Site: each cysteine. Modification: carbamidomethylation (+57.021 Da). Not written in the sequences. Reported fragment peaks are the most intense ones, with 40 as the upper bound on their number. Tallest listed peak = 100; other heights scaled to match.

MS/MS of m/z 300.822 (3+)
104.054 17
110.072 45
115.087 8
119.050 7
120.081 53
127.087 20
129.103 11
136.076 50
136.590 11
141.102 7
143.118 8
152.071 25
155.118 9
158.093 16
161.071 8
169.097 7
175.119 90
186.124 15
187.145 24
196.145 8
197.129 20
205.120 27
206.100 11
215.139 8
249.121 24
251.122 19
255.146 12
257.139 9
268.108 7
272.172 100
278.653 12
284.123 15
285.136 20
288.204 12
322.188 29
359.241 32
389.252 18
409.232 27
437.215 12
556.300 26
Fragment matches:
- M immonium, 104.054
- H immonium, 110.072
- F immonium, 120.081
- y2(2+), 136.590
- y1-NH3, 158.093
- y1, 175.119
- a2, 186.124
- y3(2+), 205.120
- y2-NH3, 255.146
- FH-CO internal, 257.139
- y2, 272.172
- y4(2+), 278.653
- FH internal, 285.136
- y3, 409.232
- y4, 556.300
Top candidate: NVMFHPR - 95%
Mods: none | Chemical formula: C40H61N13O9S | Share of listed intensity explained: 55% | From protein: T-complex protein 1 subunit gamma (NCU01843, F5HG81) | Observed mass: 899.444 Da

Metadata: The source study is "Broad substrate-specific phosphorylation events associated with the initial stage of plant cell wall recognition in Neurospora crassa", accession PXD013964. The sample was sourced from Neurospora crassa. Conditions of this sample: strain: FGSC 2489; genotype: wild type; medium: Vogel's salts, pre-grown on 2% sucrose; treatment: D-xylose; dose: 2 mM; time: 2 minute. For digestion, trypsin was used. Acquisition instrument: Q Exactive.